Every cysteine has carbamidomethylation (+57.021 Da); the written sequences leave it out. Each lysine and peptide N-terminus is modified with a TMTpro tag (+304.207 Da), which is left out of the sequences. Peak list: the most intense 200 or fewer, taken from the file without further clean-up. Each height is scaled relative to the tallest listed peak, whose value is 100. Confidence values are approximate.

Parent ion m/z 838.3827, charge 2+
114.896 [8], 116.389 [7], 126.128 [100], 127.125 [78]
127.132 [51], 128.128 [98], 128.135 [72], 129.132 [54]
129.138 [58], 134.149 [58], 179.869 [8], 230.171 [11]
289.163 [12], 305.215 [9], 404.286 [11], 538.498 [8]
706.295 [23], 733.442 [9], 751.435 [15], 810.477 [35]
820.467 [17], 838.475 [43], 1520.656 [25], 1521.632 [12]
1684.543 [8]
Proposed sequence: VQCYDQCENR
Probability correct: 90%
PTMs: only the fixed ones
Elemental formula: C61[13C]7H107N19[15N]2O24S2
Monoisotopic mass: 1674.7415 Da
Precursor mass error: +5.6 ppm
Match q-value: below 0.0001
Observed mass: 1674.751 Da
Fragment assignments: 126.128 tag reporter; 127.125 tag reporter; 127.132 tag reporter; 128.128 tag reporter; 128.135 tag reporter; 129.132 tag reporter; 129.138 tag reporter; 134.149 tag reporter; 289.163 y2; 305.215 cleaved tag; 404.286 b1; 706.295 y5

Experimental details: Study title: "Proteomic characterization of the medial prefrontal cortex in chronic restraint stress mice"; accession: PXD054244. The origin of the sample is Mus musculus. Experimental condition: material: medial prefrontal cortex. The sample was digested using trypsin. The instrument used was Orbitrap Fusion Lumos.